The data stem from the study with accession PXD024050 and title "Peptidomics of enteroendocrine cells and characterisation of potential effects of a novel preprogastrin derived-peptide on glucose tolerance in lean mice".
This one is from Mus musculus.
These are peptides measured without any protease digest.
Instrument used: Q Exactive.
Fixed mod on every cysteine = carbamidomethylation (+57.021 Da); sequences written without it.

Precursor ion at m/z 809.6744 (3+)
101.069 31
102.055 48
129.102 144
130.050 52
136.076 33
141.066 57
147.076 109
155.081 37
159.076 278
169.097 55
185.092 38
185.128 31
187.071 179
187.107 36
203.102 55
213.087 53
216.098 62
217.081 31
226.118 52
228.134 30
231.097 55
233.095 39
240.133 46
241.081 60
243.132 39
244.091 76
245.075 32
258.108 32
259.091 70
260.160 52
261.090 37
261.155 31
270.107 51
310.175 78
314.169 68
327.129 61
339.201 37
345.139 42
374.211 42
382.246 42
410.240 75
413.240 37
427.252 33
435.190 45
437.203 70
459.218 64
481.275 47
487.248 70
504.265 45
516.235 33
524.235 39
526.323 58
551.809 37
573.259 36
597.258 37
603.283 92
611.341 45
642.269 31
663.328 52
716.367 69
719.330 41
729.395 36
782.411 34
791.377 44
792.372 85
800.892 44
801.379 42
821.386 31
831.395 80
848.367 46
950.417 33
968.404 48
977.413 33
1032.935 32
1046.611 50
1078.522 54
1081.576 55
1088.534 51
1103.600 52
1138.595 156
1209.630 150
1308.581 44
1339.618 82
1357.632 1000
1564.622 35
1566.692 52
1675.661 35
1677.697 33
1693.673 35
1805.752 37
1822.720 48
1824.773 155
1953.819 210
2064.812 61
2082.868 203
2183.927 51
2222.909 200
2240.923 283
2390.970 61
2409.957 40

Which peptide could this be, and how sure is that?
DAGTEEEEEETEKESTEKDEL
Estimated confidence: 99%

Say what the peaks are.
102.055 [immonium E] | 159.076 [a_2] | 187.071 [b_2] | 216.098 [a_3] | 243.132 [y_2-18] | 244.091 [b_3] | 327.129 [b_4-18] | 345.139 [b_4] | 504.265 [y_4] | 719.330 [y_12^2+] | 821.386 [y_7] | 848.367 [y_14^2+] | 950.417 [y_8] | 968.404 [y_16-18^2+] | 977.413 [y_16^2+] | 1032.935 [y_17-18^2+] | 1078.522 [y_9] | 1566.692 [y_13] | 1824.773 [y_15] | 1953.819 [y_16] | 2082.868 [y_17] | 2183.927 [y_18] | 2222.909 [y_19-18] | 2240.923 [y_19]

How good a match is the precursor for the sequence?
With a calculated m/z of 809.6733, the error comes to +1.4 ppm.

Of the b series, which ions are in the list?
b2, b3 and b4.

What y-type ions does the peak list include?
y4, y7, y8, y9, y12, y13, y14, y15, y16, y17, y18 and y19.